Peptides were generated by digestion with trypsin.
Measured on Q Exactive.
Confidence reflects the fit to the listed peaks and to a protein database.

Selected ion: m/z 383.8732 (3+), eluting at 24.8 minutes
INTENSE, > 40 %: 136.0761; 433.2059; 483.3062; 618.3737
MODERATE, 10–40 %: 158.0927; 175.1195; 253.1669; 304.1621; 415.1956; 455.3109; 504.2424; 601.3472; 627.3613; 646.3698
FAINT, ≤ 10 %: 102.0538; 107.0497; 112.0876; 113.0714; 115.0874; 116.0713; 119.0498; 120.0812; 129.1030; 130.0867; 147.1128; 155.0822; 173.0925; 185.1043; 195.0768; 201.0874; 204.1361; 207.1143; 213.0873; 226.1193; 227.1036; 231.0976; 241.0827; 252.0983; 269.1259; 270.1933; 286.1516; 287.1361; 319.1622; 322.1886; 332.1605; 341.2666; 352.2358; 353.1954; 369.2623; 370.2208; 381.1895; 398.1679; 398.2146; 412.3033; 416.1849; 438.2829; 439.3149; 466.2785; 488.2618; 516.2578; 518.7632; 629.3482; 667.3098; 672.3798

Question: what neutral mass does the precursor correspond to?
The value is 1148.598 Da, the product of (m/z − 1.00728) and 3.

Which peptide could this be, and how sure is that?
IRVNYAEER
Chance of being right: 0.99

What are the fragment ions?
136.0761 immonium Y, 618.3737 a5+, 483.3062 b4+, 433.2059 y3+, 304.1621 y2+, 175.1195 y1+, 253.1669 b2-NH3+, 504.2424 y4+, 646.3698 b5+, 455.3109 a4+, 415.1956 y3-H2O+, 158.0927 y1-NH3+, 270.1933 b2+, 102.0538 immonium E, 112.0876 immonium R-NH3, 201.0874 AE internal, 286.1516 y2-H2O+, 173.0925 AE-CO internal, 287.1361 y2-NH3+, 466.2785 b4-NH3+, 369.2623 b3+, 667.3098 y5+, 629.3482 b5-NH3+, 341.2666 a3+, 518.7632 y8++, 370.2208 RVN internal, 352.2358 b3-NH3+

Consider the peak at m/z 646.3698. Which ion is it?
What appears at m/z 646.3698 is b5+, namely the first 5 residues (IRVNY), charge 1+.

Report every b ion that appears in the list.
b2, b3, b4 and b5.

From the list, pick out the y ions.
y1, y2, y3, y4, y5 and y8.